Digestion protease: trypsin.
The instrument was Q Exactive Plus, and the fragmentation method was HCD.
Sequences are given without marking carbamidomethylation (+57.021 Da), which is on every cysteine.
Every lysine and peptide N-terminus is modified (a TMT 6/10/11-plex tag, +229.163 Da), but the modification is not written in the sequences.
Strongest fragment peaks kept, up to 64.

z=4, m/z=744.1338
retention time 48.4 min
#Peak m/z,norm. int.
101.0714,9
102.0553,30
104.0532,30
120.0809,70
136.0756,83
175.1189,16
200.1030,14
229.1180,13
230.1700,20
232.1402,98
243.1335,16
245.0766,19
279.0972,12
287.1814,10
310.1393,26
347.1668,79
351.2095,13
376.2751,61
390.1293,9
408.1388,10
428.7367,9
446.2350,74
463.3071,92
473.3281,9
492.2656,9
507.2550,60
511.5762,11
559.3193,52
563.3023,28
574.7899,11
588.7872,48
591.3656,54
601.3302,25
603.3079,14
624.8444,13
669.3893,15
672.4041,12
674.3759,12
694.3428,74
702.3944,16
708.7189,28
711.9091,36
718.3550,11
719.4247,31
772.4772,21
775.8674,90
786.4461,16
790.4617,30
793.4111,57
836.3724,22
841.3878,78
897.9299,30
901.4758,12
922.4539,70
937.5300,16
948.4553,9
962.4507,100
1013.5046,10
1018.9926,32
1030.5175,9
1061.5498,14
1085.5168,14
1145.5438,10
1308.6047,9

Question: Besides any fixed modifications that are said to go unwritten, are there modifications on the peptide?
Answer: Modifications to report: none.

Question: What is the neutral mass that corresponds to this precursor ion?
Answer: M = (m/z − 1.00728) × 4 = 2972.506 Da.

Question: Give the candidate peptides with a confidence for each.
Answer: FRPSEGSSQTEDMLELFAQQSK
ID confidence: 0.99

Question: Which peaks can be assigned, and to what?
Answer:
| m/z | ion |
|---|---|
| 101.07 | Imm-Q |
| 102.06 | Imm-E |
| 104.05 | Imm-M |
| 120.08 | Imm-F |
| 230.17 | tag ion |
| 287.18 | y3-H2O++ |
| 351.21 | y4-H2O++ |
| 376.28 | y1+ |
| 463.31 | y2+ |
| 591.37 | y3+ |
| 603.31 | b9++ |
| 702.39 | y4-NH3+ |
| 718.36 | b11++ |
| 719.42 | y4+ |
| 775.87 | b12++ |
| 790.46 | y5+ |
| 841.39 | b13++ |
| 897.93 | b14++ |
| 937.53 | y6+ |
| 962.45 | b15++ |
| 1018.99 | b16++ |

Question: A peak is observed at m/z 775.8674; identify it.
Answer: Ion: b12++. m/z: 775.8674. Corresponds to the first 12 residues (FRPSEGSSQTED), charge 2+.

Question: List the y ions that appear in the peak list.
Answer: y1, y2, y3, y4, y5 and y6.

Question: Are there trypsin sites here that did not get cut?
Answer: No site was missed.